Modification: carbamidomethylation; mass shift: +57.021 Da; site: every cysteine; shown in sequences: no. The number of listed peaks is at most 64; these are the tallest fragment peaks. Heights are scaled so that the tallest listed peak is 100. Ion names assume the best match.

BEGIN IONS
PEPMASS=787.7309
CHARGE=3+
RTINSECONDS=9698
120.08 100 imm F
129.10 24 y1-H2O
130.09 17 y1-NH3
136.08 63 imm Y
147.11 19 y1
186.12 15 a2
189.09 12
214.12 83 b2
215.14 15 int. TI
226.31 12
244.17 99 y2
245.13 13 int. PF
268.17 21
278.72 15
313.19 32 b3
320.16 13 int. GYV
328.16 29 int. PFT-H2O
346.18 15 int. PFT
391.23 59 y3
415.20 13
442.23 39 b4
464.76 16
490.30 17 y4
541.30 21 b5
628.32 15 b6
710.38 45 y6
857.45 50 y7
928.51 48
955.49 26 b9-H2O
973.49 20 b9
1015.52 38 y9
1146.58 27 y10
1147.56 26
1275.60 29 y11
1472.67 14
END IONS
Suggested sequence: VNVEVSPFTIEMSAFGYVFPK (99%)
PTMs: none
Precursor mass error: -2.3 ppm
Explained intensity: 84%
Cleavages seen: 15 of 20
Source protein: Apolipoprotein B-100 (APOB, P04114)
Residues: 3256-3276
Organism: Homo sapiens
Order not shown by the fragments: V1-N2, P7-T9, S13-A14, G16-Y17

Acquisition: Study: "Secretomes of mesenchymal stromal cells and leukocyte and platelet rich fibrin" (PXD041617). The sample was obtained from Homo sapiens. The digesting enzyme was trypsin. For these measurements the instrument was LTQ Orbitrap Elite and fragmentation was done by HCD.